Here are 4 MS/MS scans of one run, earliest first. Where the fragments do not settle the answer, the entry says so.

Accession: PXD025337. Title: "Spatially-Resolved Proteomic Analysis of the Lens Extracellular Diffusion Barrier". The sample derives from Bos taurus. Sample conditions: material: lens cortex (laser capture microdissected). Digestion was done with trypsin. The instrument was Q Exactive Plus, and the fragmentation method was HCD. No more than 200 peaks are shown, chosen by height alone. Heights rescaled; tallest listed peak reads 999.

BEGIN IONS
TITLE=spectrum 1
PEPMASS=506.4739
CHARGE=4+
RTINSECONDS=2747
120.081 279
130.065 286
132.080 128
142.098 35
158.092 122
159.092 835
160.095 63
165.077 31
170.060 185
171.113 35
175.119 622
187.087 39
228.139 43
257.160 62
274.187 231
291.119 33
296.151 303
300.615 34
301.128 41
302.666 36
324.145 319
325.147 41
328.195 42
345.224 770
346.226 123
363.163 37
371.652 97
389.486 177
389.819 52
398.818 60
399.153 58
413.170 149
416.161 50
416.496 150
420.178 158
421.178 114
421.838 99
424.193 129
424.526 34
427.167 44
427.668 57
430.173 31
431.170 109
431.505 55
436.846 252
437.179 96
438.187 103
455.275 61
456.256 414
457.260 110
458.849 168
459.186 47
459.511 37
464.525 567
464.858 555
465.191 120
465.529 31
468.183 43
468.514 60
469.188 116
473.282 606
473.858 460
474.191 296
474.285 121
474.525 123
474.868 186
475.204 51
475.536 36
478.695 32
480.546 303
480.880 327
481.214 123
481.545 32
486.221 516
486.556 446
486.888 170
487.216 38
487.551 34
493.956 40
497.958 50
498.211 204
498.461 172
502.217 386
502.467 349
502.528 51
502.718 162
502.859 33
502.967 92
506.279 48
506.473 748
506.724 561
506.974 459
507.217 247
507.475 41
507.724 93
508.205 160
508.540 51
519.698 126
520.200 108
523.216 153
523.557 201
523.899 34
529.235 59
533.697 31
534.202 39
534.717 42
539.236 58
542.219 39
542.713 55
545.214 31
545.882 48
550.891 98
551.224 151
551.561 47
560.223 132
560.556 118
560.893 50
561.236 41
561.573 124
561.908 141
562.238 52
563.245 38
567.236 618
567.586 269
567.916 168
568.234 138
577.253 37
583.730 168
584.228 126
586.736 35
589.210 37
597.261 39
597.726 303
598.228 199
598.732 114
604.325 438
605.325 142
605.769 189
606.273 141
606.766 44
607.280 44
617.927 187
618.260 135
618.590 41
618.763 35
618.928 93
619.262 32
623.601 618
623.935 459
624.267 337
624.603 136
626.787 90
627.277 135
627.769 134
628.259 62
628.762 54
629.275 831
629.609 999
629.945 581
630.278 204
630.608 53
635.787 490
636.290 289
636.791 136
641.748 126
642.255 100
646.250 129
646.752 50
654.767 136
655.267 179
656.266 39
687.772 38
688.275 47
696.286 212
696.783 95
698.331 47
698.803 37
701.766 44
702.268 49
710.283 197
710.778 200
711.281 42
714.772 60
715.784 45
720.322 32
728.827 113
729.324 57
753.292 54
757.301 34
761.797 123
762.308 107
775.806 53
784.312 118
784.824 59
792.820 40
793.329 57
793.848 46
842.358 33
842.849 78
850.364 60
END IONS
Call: no reliable match

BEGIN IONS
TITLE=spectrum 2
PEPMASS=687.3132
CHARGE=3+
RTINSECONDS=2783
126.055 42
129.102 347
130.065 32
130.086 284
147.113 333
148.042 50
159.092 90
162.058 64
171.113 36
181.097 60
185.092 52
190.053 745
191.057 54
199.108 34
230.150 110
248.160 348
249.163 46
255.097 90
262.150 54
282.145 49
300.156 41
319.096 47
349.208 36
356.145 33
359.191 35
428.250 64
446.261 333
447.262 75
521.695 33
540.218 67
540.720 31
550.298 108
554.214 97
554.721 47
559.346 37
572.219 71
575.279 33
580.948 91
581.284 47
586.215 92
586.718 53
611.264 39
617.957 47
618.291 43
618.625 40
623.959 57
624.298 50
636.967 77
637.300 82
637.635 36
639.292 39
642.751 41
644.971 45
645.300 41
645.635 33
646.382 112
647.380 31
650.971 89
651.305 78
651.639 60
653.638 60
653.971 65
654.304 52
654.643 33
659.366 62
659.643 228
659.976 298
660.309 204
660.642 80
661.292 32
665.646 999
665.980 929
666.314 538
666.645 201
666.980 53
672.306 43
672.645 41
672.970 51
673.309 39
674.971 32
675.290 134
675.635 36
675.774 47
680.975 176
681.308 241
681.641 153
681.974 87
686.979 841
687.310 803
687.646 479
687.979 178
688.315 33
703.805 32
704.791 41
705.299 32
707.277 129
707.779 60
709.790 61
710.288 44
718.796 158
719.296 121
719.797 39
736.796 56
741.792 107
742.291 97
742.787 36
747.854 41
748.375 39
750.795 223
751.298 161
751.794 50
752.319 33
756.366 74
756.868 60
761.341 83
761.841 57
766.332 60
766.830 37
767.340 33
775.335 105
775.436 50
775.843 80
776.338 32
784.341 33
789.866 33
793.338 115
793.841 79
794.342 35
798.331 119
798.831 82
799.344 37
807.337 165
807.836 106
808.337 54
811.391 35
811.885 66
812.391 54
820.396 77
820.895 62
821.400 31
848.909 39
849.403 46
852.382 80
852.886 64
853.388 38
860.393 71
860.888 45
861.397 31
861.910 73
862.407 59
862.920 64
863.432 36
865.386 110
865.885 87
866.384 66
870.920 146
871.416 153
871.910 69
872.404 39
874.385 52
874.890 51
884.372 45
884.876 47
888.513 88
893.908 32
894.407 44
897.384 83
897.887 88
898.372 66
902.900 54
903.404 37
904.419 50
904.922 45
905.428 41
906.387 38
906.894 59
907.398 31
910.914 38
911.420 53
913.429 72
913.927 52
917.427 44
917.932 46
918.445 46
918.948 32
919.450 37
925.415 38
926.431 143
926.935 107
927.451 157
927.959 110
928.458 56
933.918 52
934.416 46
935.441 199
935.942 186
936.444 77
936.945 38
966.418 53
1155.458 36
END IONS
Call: M[Oxidation]ETQT[Phospho]VQQELESLPTTK at M+1
Match confidence: possible
Also possible: M[Oxidation]ET[Phospho]QTVQQELESLPTTK at M+1 (unlikely)
Same sequence; the site is what is uncertain.
Ion assignments for the leading candidate:
129.10	y1-H2O
130.09	y1-NH3
147.11	y1
230.15	y2-H2O
248.16	y2
249.16	y2 isotope
282.15	int. PTT-H2O
300.16	int. PTT
349.21	y3
428.25	y4-H2O
446.26	y4
447.26	y4 isotope
559.35	y5
646.38	y6
647.38	y6 isotope
665.65	precursor-CH4SO^3
665.98	precursor-CH4SO^3 isotope
666.31	precursor-CH4SO^3 2nd isotope
666.65	precursor-CH4SO^3 3rd isotope
680.98	precursor-H2O^3
681.31	precursor-NH3^3
681.64	precursor-NH3^3 isotope
681.97	precursor-NH3^3 2nd isotope
686.98	precursor^3
687.31	precursor^3 isotope
687.65	precursor^3 2nd isotope
687.98	precursor^3 3rd isotope

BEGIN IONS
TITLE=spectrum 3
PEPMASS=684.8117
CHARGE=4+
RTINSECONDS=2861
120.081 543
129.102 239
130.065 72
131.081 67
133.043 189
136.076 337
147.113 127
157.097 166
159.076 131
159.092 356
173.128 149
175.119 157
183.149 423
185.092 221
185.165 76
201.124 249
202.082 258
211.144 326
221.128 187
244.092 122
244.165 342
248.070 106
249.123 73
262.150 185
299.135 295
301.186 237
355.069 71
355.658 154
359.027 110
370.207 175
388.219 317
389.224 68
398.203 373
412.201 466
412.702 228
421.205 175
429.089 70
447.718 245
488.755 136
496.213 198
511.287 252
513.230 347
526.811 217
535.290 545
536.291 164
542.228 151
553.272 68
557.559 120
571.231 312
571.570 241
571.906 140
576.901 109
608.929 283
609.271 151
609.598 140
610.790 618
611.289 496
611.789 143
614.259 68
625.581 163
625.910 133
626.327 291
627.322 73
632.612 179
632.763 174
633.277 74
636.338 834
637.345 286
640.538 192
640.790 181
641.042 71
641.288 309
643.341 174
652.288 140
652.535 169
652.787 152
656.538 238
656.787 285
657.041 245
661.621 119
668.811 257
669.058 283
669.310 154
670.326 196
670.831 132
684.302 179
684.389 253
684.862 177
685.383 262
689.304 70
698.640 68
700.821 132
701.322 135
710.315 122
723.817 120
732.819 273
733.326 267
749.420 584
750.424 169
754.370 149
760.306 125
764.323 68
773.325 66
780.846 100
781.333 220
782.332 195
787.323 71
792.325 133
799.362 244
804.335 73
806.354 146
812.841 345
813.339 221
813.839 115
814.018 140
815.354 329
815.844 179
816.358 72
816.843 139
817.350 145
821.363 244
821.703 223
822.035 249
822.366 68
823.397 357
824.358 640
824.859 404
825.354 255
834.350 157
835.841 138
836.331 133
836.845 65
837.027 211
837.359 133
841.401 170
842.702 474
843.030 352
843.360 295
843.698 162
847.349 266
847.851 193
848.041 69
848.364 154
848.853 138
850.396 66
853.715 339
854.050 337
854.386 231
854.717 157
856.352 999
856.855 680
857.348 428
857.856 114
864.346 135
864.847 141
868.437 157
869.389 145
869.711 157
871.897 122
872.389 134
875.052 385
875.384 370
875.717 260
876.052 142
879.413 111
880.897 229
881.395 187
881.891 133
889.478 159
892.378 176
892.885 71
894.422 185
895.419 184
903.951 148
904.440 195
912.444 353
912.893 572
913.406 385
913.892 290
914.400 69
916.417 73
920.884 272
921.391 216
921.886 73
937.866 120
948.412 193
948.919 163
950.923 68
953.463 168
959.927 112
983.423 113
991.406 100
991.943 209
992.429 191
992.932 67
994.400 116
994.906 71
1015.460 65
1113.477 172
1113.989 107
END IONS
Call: LPSNVDQSALSC[Carbamidomethyl]SLSADGM[Oxidation]LTFSGPK with a potassium ion in place of a proton (+37.956 Da) (unlocalised)
Match confidence: probable
Organism: Bos taurus
Ion assignments:
120.08	F immonium
129.10	y1-H2O
133.04	C(cam) immonium
147.11	y1
183.15	a2
211.14	b2
244.17	y2
299.14	int. PSN
301.19	y3
370.21	y4-H2O
388.22	y4
389.22	y4 isotope
398.20	int. PSNV
511.29	b5
513.23	int. PSNVD
535.29	y5
536.29	y5 isotope
632.76	y12^2
636.34	y6
637.35	y6 isotope
641.29	int. PSNVDQ
656.54	y25^4
656.79	y25^4 isotope
657.04	y25^4 2nd isotope
668.81	precursor-CH4SO^4
669.06	precursor-CH4SO^4 isotope
669.31	precursor-CH4SO^4 2nd isotope
689.30	y13^2
700.82	y14-CH4SO^2
701.32	y14-CH4SO^2 isotope
723.82	y14-H2O^2
732.82	y14^2
733.33	y14^2 isotope
749.42	y7
750.42	y7 isotope
754.37	b7
780.85	y15-CH4SO^2
804.34	y15-NH3^2
812.84	y15^2
813.34	y15^2 isotope
813.84	y15^2 2nd isotope
823.40	b8-H2O
824.36	y16-CH4SO^2
824.86	y16-CH4SO^2 isotope
825.35	y16-CH4SO^2 2nd isotope
841.40	b8
847.35	y16-H2O^2
847.85	y16-H2O^2 isotope
856.35	y16^2
856.86	y16^2 isotope
879.41	y8-NH3
880.90	y17-CH4SO^2
881.40	y17-CH4SO^2 isotope
881.89	y17-CH4SO^2 2nd isotope
889.48	y9-CH4SO
894.42	b9-H2O
895.42	b9-H2O isotope
912.44	b9
912.89	y17^2
916.42	y18-CH4SO^2
948.41	y18^2
948.92	y18^2 isotope
953.46	y9
959.93	y19-CH4SO^2
983.42	y19-NH3^2
991.94	y19^2
1113.48	y21^2

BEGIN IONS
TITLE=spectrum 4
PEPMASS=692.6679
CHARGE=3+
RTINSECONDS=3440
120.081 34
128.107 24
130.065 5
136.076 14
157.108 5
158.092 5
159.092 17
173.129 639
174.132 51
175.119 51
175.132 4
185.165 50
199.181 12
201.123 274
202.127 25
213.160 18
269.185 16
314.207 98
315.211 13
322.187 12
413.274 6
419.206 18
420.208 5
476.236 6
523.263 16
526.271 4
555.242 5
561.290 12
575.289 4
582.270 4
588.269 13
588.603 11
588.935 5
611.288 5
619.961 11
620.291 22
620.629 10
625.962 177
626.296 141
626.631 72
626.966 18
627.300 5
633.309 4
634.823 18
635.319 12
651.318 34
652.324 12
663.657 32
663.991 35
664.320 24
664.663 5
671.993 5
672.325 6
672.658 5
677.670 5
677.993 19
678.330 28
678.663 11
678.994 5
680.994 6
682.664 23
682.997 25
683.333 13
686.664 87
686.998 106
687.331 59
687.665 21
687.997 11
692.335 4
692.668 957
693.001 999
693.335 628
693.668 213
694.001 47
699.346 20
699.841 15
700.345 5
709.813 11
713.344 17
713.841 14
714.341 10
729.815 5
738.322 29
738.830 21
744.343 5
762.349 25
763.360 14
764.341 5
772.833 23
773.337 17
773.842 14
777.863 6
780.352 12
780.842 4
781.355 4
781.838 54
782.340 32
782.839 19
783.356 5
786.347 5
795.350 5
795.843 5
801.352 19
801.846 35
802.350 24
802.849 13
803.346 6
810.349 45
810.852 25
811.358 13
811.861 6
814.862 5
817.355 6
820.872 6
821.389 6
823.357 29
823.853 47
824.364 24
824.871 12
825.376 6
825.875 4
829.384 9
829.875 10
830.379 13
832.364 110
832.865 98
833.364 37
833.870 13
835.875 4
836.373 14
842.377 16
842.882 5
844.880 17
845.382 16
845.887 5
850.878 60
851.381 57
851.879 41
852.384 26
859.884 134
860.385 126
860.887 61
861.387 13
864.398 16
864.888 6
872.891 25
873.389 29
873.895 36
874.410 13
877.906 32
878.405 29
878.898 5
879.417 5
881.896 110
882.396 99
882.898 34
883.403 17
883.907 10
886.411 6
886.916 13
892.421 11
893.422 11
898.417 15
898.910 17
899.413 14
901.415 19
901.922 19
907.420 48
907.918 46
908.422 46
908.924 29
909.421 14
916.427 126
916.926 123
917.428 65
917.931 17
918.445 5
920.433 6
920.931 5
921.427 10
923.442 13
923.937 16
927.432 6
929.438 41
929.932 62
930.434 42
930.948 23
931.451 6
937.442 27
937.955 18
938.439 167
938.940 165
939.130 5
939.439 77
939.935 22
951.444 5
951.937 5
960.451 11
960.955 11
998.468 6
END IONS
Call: SIIVTSGPWVAFEQSNFR with a calcium ion in place of two protons (+37.947 Da); the site is not settled
Match confidence: probable
Organism: Bos taurus
Ion assignments:
120.08	F immonium
157.11	y1-H2O
158.09	y1-NH3
159.09	W immonium
173.13	a2
174.13	a2 isotope
175.12	y1
185.17	int. IV-CO
201.12	b2
202.13	b2 isotope
213.16	int. IV
314.21	b3
315.21	b3 isotope
322.19	y2
413.27	b4
419.21	y3-NH3
420.21	y3-NH3 isotope
523.26	y4
588.27	y15^3
588.60	y15^3 isotope
588.94	y15^3 2nd isotope
625.96	y16^3
626.30	y16^3 isotope
626.63	y16^3 2nd isotope
626.97	y16^3 3rd isotope
633.31	y5-H2O
651.32	y5
652.32	y5 isotope
663.66	y17^3
663.99	y17^3 isotope
664.32	y17^3 2nd isotope
686.66	precursor-H2O^3
687.00	precursor-H2O^3 isotope
687.33	precursor-H2O^3 2nd isotope
687.67	precursor-H2O^3 3rd isotope
692.67	precursor^3
693.00	precursor^3 isotope
693.34	precursor^3 2nd isotope
693.67	precursor^3 3rd isotope
709.81	y11^2
729.82	y12-NH3^2
738.32	y12^2
738.83	y12^2 isotope
772.83	y13-H2O^2
773.34	y13-H2O^2 isotope
773.84	y13-H2O^2 2nd isotope
781.84	y13^2
782.34	y13^2 isotope
782.84	y13^2 2nd isotope
823.36	y14-H2O^2
823.85	y14-NH3^2
832.36	y14^2
832.87	y14^2 isotope
833.36	y14^2 2nd isotope
833.87	y14^2 3rd isotope
872.89	y15-H2O^2
873.39	y15-NH3^2
873.90	y15-NH3^2 isotope
881.90	y15^2
882.40	y15^2 isotope
882.90	y15^2 2nd isotope
883.40	y15^2 3rd isotope
929.44	y16-H2O^2
929.93	y16-NH3^2
930.43	y16-NH3^2 isotope
938.44	y16^2
938.94	y16^2 isotope
939.44	y16^2 2nd isotope
939.94	y16^2 3rd isotope